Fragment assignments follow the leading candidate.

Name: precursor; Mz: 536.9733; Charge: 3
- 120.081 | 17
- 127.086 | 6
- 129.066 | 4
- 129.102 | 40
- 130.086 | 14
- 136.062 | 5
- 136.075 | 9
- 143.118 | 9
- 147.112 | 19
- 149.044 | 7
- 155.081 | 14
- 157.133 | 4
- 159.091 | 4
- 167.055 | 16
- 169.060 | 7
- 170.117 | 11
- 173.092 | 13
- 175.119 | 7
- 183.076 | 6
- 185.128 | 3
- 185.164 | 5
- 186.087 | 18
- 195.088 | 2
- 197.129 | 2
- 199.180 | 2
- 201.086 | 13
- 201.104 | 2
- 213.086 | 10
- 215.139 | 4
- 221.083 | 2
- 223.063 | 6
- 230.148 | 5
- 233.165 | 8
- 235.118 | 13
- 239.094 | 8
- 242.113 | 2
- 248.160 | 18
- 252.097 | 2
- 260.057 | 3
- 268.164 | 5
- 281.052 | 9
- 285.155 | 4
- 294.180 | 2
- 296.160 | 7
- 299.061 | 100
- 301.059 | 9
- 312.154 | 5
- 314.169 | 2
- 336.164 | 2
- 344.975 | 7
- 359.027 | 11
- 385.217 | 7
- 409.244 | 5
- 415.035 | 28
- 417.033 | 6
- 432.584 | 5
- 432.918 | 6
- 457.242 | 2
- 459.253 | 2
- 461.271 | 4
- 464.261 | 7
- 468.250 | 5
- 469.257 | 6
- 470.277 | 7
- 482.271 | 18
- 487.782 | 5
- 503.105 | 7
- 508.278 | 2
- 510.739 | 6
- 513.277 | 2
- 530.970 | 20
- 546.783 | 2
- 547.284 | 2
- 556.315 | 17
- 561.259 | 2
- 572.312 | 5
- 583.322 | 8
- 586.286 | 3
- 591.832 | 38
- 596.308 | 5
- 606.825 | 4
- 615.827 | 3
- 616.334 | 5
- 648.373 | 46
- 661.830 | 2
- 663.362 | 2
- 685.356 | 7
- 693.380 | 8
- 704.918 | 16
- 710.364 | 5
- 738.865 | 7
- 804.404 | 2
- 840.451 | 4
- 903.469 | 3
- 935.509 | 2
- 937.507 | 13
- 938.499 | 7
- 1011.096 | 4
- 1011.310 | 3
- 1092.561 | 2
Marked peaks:
147.112,y1
248.160,y2
487.782,y8++
556.315,y9++
591.832,y10++
648.373,y11++
432.584,y11+++
704.918,y12++
470.277,y12+++
201.086,b2
314.169,b3
129.102,y1-H2O
130.086,y1-NH3
230.148,y2-H2O
583.322,y10-NH3++
183.076,b2-H2O
296.160,b3-H2O
409.244,b4-H2O
572.312,b10-H2O++
615.827,b11-H2O++
173.092,a2
530.970,precursor-H2O+++
432.918,y11+++ M+1
Call: EAILAHRLEQSLTK
Match probability: 0.99
PTMs: none
Formula: C70H121N21O22
Share of listed intensity explained: 36%
Bonds covered: 7 of 13
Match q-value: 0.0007
Protein's organism: Caulobacter vibrioides

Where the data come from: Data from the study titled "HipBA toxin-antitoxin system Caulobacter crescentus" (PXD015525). Origin (species): Caulobacter vibrioides NA1000. The sample: strain: NA1000; material: cells; genotype: wild type; time: exponential phase; medium: PYE; extract: SCX fraction, IMAC phosphopeptide enrichment. The peptides come from proteins digested with trypsin. Fragmentation by HCD; spectra measured on Q Exactive.